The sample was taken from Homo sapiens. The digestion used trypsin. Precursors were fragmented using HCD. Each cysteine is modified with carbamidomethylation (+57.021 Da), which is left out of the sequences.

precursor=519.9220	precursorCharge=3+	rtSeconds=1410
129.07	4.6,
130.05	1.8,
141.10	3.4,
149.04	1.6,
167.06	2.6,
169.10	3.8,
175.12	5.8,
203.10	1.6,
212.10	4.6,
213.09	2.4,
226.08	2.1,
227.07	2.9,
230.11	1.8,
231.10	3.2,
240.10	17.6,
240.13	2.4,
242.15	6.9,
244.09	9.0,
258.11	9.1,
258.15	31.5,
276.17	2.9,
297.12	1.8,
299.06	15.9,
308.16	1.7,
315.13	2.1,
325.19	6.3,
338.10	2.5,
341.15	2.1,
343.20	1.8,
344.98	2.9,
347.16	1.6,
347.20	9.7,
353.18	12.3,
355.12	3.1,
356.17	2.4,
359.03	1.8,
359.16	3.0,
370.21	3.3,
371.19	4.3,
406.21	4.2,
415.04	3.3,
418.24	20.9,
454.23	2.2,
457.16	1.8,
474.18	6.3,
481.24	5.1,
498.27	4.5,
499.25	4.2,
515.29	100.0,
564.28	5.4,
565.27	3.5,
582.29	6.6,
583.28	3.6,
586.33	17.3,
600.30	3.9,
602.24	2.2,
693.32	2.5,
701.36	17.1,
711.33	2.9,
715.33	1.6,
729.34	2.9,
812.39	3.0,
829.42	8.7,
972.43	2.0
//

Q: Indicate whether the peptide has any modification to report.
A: No, there is none to report.

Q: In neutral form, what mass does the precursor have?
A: 1556.744 Da, the result of (m/z minus 1.00728) times 3.

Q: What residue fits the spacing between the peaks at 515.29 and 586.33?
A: With a residue mass of 71.04, alanine (A) matches the gap of 71.04.

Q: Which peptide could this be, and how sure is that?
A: EQLQTEQDAPAATR (very high, 99%)

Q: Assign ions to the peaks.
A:
- 141.10: internal AP-CO
- 169.10: internal AP
- 175.12: y(1)
- 203.10: internal TE-CO
- 213.09: internal TE-H2O
- 230.11: a(2)
- 231.10: internal TE
- 240.10: b(2)-H2O
- 240.13: internal APA
- 242.15: internal QL
- 244.09: internal QD
- 258.11: b(2)
- 258.15: y(5)²⁺
- 276.17: y(2)
- 315.13: internal QDA
- 341.15: internal QTE-H2O
- 343.20: a(3)
- 347.20: y(3)
- 353.18: b(3)-H2O
- 359.16: internal QTE
- 370.21: internal QLQ
- 371.19: b(3)
- 406.21: y(8)-H2O²⁺
- 418.24: y(4)
- 474.18: internal TEQD
- 481.24: b(4)-H2O
- 498.27: y(5)-NH3
- 499.25: b(4)
- 515.29: y(5)
- 582.29: b(5)-H2O
- 586.33: y(6)
- 600.30: b(5)
- 701.36: y(7)
- 711.33: b(6)-H2O
- 729.34: b(6)
- 812.39: y(8)-NH3
- 829.42: y(8)
- 972.43: b(8)

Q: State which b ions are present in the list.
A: b2, b3, b4, b5, b6 and b8.

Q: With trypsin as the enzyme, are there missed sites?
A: Zero missed sites.